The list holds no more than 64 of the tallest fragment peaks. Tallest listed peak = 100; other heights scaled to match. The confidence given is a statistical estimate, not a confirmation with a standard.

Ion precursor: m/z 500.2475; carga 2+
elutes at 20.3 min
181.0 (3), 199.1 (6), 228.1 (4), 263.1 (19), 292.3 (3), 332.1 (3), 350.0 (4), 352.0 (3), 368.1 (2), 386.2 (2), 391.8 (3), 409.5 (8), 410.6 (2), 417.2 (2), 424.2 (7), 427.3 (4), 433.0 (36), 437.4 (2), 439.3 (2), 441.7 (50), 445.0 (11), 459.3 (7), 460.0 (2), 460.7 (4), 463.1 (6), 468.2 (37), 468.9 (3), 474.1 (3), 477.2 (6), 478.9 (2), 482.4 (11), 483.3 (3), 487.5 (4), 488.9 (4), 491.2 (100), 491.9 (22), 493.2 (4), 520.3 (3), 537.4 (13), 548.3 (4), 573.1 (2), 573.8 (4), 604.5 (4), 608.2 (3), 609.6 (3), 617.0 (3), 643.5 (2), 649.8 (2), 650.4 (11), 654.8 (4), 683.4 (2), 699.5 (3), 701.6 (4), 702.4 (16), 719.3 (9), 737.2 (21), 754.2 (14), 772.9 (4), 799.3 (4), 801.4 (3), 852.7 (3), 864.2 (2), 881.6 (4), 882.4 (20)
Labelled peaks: 537.4 y4 | 650.4 y5 +I | 263.1 b2 +M[Oxidation]D | 350.0 b3 +S | 463.1 b4 +I | 754.2 b6 +KY | 882.4 b7 +Q | 441.7 b7^2+ | 228.1 y2-H2O | 520.3 y4-NH3 | 719.3 y6-H2O | 332.1 b3-H2O | 445.0 b4-H2O | 737.2 y6 or b6-NH3 | 491.2 parent-H2O^2+
Ranking:
1. M[Oxidation]DSIKYQV (prob. 99%)
Molecular formula: C43H70N10O15S; Monoisotopic mass: 998.4743 Da; Precursor error: +6.2 ppm; Explained intensity: 51%; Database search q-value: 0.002; Protein: Oligopeptide ABC transporter, substrate binding protein (oppA, F9UN51); Protein positions: 240-247; Organism: Lactiplantibacillus plantarum; Residues whose order the peaks leave open: M1-D2, K5-Y6

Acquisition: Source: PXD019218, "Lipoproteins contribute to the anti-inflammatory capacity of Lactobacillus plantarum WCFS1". The material is from Lactiplantibacillus plantarum WCFS1. Culture supernatant proteins TCA-precipitated, SDS-PAGE, five gel slices per sample, in-gel trypsin digestion, C18 cleanup, nanoLC (EASY-nLC) on LTQ Orbitrap XL, label-free quantitation. Recorded for this sample: strain: WCFS1; material: culture supernatant proteins; medium: chemically defined medium; extract: TCA precipitation, SDS-PAGE gel slices; genotype: lgt deletion mutant; fraction: gel slice 5. enzyme=trypsin. The spectra were recorded with CID fragmentation. Fragment tolerance: 0.5 m/z.